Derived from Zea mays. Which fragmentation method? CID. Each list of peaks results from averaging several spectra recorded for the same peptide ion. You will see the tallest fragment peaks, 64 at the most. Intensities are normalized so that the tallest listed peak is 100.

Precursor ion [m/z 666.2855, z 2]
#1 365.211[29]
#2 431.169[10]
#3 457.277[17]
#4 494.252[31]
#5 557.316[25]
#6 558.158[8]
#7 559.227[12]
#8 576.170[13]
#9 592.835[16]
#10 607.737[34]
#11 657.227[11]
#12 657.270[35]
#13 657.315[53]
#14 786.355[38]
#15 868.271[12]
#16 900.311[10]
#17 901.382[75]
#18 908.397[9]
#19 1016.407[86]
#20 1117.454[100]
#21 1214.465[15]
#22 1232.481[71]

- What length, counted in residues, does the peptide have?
  A total of 11 residues.

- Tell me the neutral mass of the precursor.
  With 1.00728 as the proton mass, (m/z − 1.00728) × 2 = 1330.556 Da.

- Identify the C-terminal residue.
  That is lysine (K).

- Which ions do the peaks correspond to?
  365.211 y3 +FAK, 494.252 y4 +E, 657.315 y5 +Y, 786.355 y6 +E, 901.382 y7 +D, 1016.407 y8 +D, 1117.454 y9 +T, 559.227 y9++, 1232.481 y10 +D, 431.169 b4, 1214.465 y10-H2O, 607.737 y10-H2O++, 657.227 b6-H2O, 657.270 prec-H2O++

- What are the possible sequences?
  VDTDDEYEFAK
Conf.: confident, 99%

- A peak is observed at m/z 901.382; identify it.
  The ion y7 gives the peak at m/z 901.382; it corresponds to the last 7 residues (DEYEFAK), charge 1+.